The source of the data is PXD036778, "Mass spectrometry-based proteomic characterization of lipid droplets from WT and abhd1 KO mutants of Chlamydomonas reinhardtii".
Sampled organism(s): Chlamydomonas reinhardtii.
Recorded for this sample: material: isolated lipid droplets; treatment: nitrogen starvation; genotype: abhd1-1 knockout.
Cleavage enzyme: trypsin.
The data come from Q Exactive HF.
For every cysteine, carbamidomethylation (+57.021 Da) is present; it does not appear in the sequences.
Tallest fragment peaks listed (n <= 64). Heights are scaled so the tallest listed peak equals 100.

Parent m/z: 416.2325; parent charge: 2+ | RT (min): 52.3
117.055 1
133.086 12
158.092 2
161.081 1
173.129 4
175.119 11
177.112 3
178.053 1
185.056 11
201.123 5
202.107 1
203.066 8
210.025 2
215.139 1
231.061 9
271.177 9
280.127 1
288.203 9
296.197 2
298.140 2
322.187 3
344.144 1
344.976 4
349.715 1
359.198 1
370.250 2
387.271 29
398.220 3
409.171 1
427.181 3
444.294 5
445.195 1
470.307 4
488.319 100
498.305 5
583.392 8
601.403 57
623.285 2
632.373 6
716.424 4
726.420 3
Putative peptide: DDLTVLR (confident, 99%)
PTMs: none | Formula: C35H62N10O13 | Calculated monoisotopic mass: 830.4498 Da | Matched intensity: 78% | Cleavages seen: 6 of 6 | From protein: Betaine lipid synthase (BTA1, Q6DN05) | Protein positions: 29-35 | Observed mass: 830.450 Da | Residues the ladder does not order: none
Labelled peaks:
175.119: y(1)
288.203: y(2)
387.271: y(3)
488.319: y(4)
601.403: y(5)
716.424: y(6)
231.061: b(2)
344.144: b(3)
445.195: b(4)
158.092: y(1)-17
271.177: y(2)-17
470.307: y(4)-18
583.392: y(5)-18
349.715: y(6)-18(2+)
427.181: b(4)-18
203.066: a(2)
173.129: internal TV-28
201.123: internal TV
215.139: internal LT